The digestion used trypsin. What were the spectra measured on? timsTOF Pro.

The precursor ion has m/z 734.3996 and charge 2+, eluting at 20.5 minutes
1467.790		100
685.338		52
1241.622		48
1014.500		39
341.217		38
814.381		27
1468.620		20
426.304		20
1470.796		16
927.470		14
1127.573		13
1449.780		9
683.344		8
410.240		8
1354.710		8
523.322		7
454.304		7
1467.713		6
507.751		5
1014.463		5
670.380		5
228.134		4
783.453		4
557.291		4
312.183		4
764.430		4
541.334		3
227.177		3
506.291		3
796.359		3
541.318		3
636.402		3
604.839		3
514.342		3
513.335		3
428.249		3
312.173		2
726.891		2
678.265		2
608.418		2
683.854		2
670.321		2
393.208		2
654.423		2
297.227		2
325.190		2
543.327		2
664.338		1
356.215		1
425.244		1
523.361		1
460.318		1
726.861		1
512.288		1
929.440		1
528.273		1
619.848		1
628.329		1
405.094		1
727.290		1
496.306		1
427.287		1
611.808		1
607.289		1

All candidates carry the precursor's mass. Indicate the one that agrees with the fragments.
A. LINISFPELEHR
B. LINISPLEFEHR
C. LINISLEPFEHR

Selected: C, LINISLEPFEHR.

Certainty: 99%
Fragment assignments: 227.18 b(2) | 228.13 int(IN) | 312.17 y(2) | 341.22 b(3) | 426.30 a(4) | 428.25 int(INIS) | 454.30 b(4) | 507.75 y(8)++ | 513.34 a(5) | 523.32 b(5)-H2O | 541.33 b(5) | 636.40 b(6)-H2O | 654.42 b(6) | 685.34 y(5) | 783.45 b(7) | 796.36 y(6)-H2O | 814.38 y(6) | 927.47 y(7) | 1014.50 y(8) | 1127.57 y(9) | 1241.62 y(10) | 1354.71 y(11) | 1467.79 precursor